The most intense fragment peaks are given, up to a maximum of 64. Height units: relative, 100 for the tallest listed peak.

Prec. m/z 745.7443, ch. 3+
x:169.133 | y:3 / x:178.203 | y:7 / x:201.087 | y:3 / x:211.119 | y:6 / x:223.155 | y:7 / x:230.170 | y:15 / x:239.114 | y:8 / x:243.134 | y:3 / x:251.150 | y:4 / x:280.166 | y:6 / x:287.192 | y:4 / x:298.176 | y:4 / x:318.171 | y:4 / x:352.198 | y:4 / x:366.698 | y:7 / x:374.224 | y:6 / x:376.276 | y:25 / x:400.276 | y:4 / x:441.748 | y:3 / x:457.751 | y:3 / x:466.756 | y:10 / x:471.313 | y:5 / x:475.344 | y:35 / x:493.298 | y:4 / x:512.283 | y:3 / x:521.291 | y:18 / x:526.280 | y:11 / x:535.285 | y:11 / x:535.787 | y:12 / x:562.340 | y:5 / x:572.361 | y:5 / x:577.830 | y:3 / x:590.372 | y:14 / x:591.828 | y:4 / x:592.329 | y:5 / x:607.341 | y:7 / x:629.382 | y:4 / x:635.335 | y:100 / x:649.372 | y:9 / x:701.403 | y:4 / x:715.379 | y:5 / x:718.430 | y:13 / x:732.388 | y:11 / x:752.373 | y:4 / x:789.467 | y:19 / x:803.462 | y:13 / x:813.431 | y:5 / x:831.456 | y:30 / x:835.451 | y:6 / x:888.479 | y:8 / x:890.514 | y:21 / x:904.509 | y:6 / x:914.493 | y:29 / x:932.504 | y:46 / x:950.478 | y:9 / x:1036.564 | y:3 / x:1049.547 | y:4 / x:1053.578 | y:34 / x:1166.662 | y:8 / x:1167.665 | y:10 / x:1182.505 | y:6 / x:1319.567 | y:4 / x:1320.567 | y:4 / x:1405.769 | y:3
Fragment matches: {"y1 +K(tmt)": 376.28, "y2 +V": 475.34, "y3 +D": 590.37, "y4 +Q": 718.43, "y5 +A": 789.47, "y6 +T": 890.51, "y7 +Y": 1053.58, "y8 +I": 1166.66, "b1 +(tmt)-G": 287.19, "b2 +S": 374.22, "b3 +F": 521.29, "b4 +N": 635.34, "b5 +P": 732.39, "b6 +V": 831.46, "b7 +T": 932.50, "b8++ +H": 535.29, "b9++ +I": 591.83, "y3-H2O": 572.36, "y4-NH3": 701.40, "b7-H2O": 914.49, "b8-H2O++": 526.28, "a3": 493.30, "a4": 607.34, "a6": 803.46, "a7": 904.51, "internal TH-CO": 211.12, "internal HI-CO": 223.16, "internal TH": 239.11, "internal HI": 251.15, "internal PVT-H2O": 280.17, "internal PVT": 298.18, "internal THI": 352.20, "cleaved tag": 230.17, "b8++ M+1": 535.79, "b9++ M+1": 592.33, "y8 M+1": 1167.67}
Candidates, best first:
1. (tmt)-GSFNPVTHIYTAQDVK(tmt) [99%]
PTMs: a TMT 6/10/11-plex tag on the N-terminus and a TMT 6/10/11-plex tag on K16; Mass error: +0.4 ppm; Share of listed intensity explained: 80%; Backbone bonds with an ion: 15 of 15; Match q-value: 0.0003; Observed mass: 2234.211 Da; Stretches of unproven order: none

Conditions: Organism(s): Mus musculus. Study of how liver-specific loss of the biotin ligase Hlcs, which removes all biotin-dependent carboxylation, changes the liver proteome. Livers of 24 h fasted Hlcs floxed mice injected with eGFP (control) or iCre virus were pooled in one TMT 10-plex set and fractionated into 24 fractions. Conditions of this sample: run type: fraction series; material: liver; genotype: Hlcs floxed; time: 24 h fasted; tmt mix: eGFP-injected control and iCre-injected Hlcs liver knockout; fraction: 8. Enzyme: trypsin. Acquisition: HCD on Orbitrap Fusion Lumos.